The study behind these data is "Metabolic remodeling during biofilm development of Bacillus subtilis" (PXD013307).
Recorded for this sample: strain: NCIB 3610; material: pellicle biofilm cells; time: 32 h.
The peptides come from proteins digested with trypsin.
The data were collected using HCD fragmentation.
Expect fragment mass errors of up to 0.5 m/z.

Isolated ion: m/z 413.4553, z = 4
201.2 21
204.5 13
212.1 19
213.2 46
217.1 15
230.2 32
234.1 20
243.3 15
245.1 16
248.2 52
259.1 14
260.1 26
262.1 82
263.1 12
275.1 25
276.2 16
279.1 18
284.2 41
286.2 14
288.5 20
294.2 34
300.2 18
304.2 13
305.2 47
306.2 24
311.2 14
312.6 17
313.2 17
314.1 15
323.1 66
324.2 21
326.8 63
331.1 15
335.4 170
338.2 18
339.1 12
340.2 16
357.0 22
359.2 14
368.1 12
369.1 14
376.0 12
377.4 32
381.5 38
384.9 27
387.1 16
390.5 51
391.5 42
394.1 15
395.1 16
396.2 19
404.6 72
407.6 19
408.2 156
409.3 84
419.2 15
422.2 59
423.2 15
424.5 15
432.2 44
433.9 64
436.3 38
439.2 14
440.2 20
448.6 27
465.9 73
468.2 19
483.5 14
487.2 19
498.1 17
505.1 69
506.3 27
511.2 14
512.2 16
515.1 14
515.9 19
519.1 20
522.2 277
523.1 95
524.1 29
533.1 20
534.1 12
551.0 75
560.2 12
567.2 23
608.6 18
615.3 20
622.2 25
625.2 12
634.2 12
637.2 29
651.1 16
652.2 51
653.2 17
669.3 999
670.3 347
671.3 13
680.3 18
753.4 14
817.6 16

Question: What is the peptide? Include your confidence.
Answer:
1. HGQLDAVIHRDDM(+15.99)K 99%

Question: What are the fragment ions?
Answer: 294.2: y2, 465.9: y7^2, 323.1: b3, 436.3: b4, 408.2: a4

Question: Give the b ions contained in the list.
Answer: b3 and b4.

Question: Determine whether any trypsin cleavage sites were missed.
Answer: 1 found, after R10.

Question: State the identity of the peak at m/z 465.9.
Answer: Peak at m/z 465.9, assigned y7^2: the last 7 residues (IHRDDMK), charge 2+.

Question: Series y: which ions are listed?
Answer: y2 and y7.